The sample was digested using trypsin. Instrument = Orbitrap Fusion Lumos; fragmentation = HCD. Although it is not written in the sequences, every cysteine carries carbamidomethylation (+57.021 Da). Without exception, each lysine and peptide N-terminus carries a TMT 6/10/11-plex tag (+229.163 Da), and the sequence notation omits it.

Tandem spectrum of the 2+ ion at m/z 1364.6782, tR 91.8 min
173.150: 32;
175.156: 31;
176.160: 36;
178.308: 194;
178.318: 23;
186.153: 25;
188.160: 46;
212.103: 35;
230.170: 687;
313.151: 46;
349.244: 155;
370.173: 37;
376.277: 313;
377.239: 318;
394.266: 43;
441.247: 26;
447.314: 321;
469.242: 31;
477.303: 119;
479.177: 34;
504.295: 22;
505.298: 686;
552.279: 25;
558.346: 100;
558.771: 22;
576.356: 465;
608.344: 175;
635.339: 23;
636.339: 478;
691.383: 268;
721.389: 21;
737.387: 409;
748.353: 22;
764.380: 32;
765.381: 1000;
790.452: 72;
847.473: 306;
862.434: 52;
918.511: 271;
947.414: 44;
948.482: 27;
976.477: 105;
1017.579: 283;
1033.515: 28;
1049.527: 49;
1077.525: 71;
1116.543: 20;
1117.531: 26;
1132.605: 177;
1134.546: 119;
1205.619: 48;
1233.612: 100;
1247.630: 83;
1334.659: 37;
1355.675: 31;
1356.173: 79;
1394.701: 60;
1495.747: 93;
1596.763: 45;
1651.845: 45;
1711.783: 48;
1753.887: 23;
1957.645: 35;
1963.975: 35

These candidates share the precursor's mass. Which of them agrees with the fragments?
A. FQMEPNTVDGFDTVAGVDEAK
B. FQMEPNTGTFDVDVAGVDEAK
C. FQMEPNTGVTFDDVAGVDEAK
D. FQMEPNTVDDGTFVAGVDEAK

C, namely FQMEPNTGVTFDDVAGVDEAK. Matched ions (b and y): 18 for A, 21 for B, 26 for C and 18 for D.

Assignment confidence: confident, 99%
Annotation: {"b4": 765.381, "whole tag": 230.170, "b2": 505.298, "b3": 636.339, "y3": 576.356, "a4": 737.387, "y2": 447.314, "b1": 377.239, "y1": 376.277, "y6": 847.473, "y8": 1017.579, "y7": 918.511, "y4": 691.383, "y9": 1132.605, "a3": 608.344, "a1": 349.244, "a2": 477.303, "b8": 1134.546, "b6": 976.477, "y3-H2O": 558.346, "b9": 1233.612, "y12": 1495.747, "y10": 1247.630, "precursor-NH3 2+": 1356.173, "y5": 790.452, "b7": 1077.525, "y11": 1394.701, "b5": 862.434, "a7": 1049.527, "a9": 1205.619, "b13": 1711.783, "int. PNT": 313.151, "b12": 1596.763, "y14": 1651.845, "int. PNTG": 370.173, "b10": 1334.659, "int. PN": 212.103, "y17": 1963.975, "int. TFDD": 479.177, "precursor-H2O 2+": 1355.675, "int. PNTGV": 469.242, "a6": 948.482, "b4-NH3": 748.353, "b8-H2O": 1116.543}